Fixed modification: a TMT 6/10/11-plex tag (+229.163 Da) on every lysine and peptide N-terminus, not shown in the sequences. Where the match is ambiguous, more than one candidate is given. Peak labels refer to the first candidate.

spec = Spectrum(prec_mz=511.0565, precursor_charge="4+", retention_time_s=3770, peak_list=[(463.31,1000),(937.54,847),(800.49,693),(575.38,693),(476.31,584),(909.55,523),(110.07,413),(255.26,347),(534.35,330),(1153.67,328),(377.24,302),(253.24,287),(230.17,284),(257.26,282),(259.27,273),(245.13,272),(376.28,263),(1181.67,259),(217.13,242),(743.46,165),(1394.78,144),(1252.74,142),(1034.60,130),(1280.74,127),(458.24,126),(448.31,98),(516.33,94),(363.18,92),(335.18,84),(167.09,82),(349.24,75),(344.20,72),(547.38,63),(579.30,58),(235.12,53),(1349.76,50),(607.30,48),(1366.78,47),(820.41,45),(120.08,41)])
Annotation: y1+ +K 376.28, y2+ +S 463.31, y3+ +A 534.35, b1+ +F 377.24, b2+ +V 476.31, b3+ +V 575.38, b5+ +PA 743.46, b6+ +G 800.49, b7+ +H 937.54, b8+ +P 1034.60, b9+ +F 1181.67, b10+ +V 1280.74, b11+ +N 1394.78, y3-H2O+ 516.33, a1+ 349.24, a2+ 448.31, a3+ 547.38, a7+ 909.55, a9+ 1153.67, a10+ 1252.74, a11+ 1366.78, PF-CO internal 217.13, HP internal 235.12, PF internal 245.13, PFV internal 344.20, PAGH internal 363.18, PFVN internal 458.24, PAGHPF internal 607.30, H immonium 110.07, F immonium 120.08, tag ion 230.17
ID: FVVPAGHPFVNIASK
Posterior probability: 0.99
Competing matches: none
Theoretical neutral mass: 2040.1926 Da
Matched intensity: 85%
Bonds covered: 13 of 14
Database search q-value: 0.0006
Protein match: p54 protein (p54, O49927)
Protein's organism: Pisum sativum
Cleavage: one end was not made by the enzyme
Stretches of unproven order: P4-A5

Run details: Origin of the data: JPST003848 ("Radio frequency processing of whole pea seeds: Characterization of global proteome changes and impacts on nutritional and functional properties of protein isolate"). Organism of origin: Lathyrus oleraceus subsp. oleraceus. Experimental condition: material: seed protein isolate. For digestion, trypsin was used. Tandem mass spectra were obtained on Q Exactive.